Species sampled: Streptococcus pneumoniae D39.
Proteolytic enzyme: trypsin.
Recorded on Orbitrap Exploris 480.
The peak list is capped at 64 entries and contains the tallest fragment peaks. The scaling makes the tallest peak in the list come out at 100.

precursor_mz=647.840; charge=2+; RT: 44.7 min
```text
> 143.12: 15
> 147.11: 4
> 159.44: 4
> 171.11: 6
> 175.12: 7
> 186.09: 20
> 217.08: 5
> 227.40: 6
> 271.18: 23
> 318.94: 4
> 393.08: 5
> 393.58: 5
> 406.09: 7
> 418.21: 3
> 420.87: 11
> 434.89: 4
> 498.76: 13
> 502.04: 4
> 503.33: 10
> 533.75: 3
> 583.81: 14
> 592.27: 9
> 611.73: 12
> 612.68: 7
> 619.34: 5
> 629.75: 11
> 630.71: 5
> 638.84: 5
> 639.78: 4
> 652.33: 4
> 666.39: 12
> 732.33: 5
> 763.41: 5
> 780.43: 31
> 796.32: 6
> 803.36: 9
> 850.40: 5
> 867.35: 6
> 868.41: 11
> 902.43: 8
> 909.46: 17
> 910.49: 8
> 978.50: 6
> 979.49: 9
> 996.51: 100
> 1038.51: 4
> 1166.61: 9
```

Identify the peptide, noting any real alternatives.
GAGISENYTVRK, secure

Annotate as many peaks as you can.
{"y8": 996.51, "y6": 780.43, "b3": 186.09, "y7": 909.46, "int. GI-CO": 143.12, "y10++": 583.81, "y8++": 498.76, "y5": 666.39, "y4": 503.33, "y8-NH3": 979.49, "y10": 1166.61, "int. GI": 171.11, "y8-H2O": 978.50, "y6-NH3": 763.41, "y11++": 619.34, "precursor-H2O++": 638.84, "int. SE": 217.08, "y1": 147.11}

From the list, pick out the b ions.
b3.

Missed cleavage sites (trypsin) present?
After R11; 1 in total.

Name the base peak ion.
What appears at m/z 996.51 is y8, namely the last 8 residues (SENYTVRK), charge 1+.